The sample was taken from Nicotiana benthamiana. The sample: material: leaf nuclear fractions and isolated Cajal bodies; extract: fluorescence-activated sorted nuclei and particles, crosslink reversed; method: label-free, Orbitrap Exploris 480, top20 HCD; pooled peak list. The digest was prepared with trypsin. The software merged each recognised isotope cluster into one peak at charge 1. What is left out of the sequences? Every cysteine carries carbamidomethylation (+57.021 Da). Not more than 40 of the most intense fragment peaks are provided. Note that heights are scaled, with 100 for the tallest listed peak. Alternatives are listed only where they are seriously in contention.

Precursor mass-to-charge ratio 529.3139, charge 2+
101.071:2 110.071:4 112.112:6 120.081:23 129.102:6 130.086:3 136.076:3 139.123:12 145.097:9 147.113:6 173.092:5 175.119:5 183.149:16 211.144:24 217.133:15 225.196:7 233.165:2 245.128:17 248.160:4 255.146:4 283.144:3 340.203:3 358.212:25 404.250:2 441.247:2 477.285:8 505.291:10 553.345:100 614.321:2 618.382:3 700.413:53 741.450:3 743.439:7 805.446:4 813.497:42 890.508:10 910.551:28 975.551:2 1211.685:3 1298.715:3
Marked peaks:
120.081 → Imm-F
175.119 → y1
183.149 → int(PL-CO)
211.144 → int(PL)
217.133 → a2
245.128 → b2
255.146 → y2-NH3
340.203 → b3-H2O
358.212 → b3
553.345 → y5
700.413 → y6
813.497 → y7
910.551 → y8
Interpretation: FPLFPLAPR, probability 99%
Mods: none | Precursor error: +1.1 ppm | Backbone bonds with an ion: 5 of 8 | Measured neutral mass: 1056.613 Da | Order not fixed by the main ion series: P5-P8